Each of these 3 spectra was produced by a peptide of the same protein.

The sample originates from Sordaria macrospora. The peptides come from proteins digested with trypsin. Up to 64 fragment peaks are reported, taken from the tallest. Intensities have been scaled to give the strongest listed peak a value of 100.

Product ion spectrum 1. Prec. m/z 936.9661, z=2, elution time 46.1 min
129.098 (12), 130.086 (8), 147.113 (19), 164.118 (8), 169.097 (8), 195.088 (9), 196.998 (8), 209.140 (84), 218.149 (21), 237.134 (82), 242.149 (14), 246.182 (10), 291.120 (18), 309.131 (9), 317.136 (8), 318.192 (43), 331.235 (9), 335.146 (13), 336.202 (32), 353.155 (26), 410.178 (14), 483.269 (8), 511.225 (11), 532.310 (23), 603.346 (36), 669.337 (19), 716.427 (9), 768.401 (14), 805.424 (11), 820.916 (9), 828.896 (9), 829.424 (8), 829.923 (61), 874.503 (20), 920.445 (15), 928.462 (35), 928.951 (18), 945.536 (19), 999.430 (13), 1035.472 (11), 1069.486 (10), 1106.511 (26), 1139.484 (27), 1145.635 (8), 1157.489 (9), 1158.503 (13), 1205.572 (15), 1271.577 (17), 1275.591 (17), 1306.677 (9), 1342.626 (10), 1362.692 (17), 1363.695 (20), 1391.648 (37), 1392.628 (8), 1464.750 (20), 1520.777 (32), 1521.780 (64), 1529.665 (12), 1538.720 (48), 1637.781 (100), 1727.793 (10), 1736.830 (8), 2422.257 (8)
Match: NTHGTGC(+57.02)SLASAIASNLAK
Conf.: 0.99
Fragment matches: [(1637.781, "b(17)-H2O"), (603.346, "y(6)"), (928.462, "precursor-NH3++"), (1520.777, "y(16)"), (1139.484, "b(12)-H2O"), (353.155, "b(3)"), (532.310, "y(5)"), (218.149, "y(2)"), (874.503, "y(9)"), (1363.695, "y(14) 13C"), (945.536, "y(10)"), (147.113, "y(1)"), (1362.692, "y(14)"), (410.178, "b(4)"), (999.430, "b(10)"), (335.146, "b(3)-H2O"), (511.225, "b(5)"), (331.235, "y(3)"), (820.916, "y(17)-NH3++"), (1157.489, "b(12)"), (716.427, "y(7)"), (829.424, "y(17)++"), (1145.635, "y(12)"), (130.086, "y(1)-NH3")]
Likely interfering peptide: HVVFGEVADDQSMNVVK (2+, m/z 937.46): b(2) 237.134, y(2) 246.182, b(3) 336.202, b(4) 483.269, b(6) 669.337, b(7) 768.401, y(7) 805.424, y(8) 920.445, y(9) 1035.472, y(10) 1106.511, y(13) 1391.648, b(14) 1529.665, y(14) 1538.720, b(16) 1727.793

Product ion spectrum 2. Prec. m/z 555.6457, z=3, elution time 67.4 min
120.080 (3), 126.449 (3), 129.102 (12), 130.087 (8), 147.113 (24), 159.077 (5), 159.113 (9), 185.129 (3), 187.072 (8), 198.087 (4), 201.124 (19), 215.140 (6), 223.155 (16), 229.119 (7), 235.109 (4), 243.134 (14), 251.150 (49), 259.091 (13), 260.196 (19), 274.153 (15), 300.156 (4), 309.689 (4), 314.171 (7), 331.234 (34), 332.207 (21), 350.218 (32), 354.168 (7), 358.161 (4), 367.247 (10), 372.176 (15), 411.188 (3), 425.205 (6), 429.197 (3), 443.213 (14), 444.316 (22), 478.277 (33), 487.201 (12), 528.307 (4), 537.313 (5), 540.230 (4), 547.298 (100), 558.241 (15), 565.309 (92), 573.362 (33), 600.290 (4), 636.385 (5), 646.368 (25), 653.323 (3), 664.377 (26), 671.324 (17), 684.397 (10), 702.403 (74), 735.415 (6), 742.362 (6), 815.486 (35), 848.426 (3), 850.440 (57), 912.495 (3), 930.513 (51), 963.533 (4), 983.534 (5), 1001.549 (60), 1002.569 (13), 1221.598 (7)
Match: HLVQSVADLEEIALK
Conf.: 0.99
Fragment matches: [(547.298, "b(5)-H2O"), (565.309, "b(5)"), (702.403, "y(6)"), (1001.549, "y(9)"), (850.440, "b(8)"), (930.513, "y(8)"), (251.150, "b(2)"), (815.486, "y(7)"), (331.234, "y(3)"), (573.362, "y(5)"), (478.277, "b(4)"), (350.218, "b(3)"), (664.377, "b(6)"), (646.368, "b(6)-H2O"), (147.113, "y(1)"), (444.316, "y(4)"), (332.207, "b(3)-H2O"), (201.124, "int. DL-CO"), (260.196, "y(2)"), (223.155, "a(2)"), (274.153, "b(5)-H2O++"), (372.176, "int. LEE"), (243.134, "int. LE"), (443.213, "int. EEIA"), (259.091, "int. EE"), (129.102, "y(1)-H2O"), (487.201, "int. DLEE"), (684.397, "y(6)-H2O"), (187.072, "int. AD"), (130.087, "y(1)-NH3"), (354.168, "int. LEE-H2O"), (314.171, "int. EIA"), (229.119, "int. DL"), (215.140, "int. LE-CO"), (735.415, "b(7)"), (636.385, "a(6)"), (537.313, "a(5)"), (159.077, "int. AD-CO"), (983.534, "y(9)-H2O"), (300.156, "int. ADL"), (963.533, "b(9)"), (358.161, "int. DLE"), (429.197, "int. ADLE"), (912.495, "y(8)-H2O"), (185.129, "int. IA")]

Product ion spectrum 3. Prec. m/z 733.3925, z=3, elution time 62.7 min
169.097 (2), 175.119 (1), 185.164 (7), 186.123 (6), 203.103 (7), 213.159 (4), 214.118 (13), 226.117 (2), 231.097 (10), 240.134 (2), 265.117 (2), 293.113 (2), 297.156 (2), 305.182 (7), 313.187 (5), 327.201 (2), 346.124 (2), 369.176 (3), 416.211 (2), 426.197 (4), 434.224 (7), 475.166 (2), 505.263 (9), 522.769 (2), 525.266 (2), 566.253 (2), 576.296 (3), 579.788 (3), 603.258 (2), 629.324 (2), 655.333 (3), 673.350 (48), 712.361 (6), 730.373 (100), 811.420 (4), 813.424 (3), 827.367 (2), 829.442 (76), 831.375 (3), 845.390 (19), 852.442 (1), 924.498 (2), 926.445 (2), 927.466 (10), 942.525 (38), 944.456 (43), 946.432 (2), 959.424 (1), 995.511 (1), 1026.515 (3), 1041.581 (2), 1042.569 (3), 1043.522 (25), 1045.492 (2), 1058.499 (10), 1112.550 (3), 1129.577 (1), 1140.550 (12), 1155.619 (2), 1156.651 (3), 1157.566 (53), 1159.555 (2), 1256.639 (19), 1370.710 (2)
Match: TEDEKEIVVNVLVGPAAEGTK
Conf.: 0.99
Fragment matches: [(730.373, "y(8)"), (829.442, "y(9)"), (1157.566, "b(10)"), (673.350, "y(7)"), (944.456, "b(8)"), (942.525, "y(10)"), (1043.522, "b(9)"), (1256.639, "b(11)"), (845.390, "b(7)"), (214.118, "int. VN"), (1140.550, "b(10)-NH3"), (231.097, "b(2)"), (505.263, "y(5)"), (434.224, "y(4)"), (203.103, "a(2)"), (185.164, "int. IV-CO"), (305.182, "y(3)"), (712.361, "y(8)-H2O"), (186.123, "int. VN-CO"), (313.187, "int. VVN"), (213.159, "int. IV"), (426.197, "int. PAAEG"), (576.296, "y(6)"), (369.176, "int. PAAE"), (603.258, "b(5)"), (226.117, "int. GPA"), (346.124, "b(3)"), (416.211, "y(4)-H2O"), (169.097, "int. PA"), (240.134, "int. PAA"), (327.201, "int. NVL"), (297.156, "int. GPAA"), (926.445, "b(8)-H2O"), (475.166, "b(4)"), (1129.577, "a(10)")]

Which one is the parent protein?
Uncharacterized protein (SMACR_02123, A0A8S8ZW68).

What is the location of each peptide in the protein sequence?
HLVQSVADLEEIALK (75-89), TEDEKEIVVNVLVGPAAEGTK (116-136), NTHGTGCSLASAIASNLAK (159-177).

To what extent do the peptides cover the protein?
55 out of 448 residues (12%).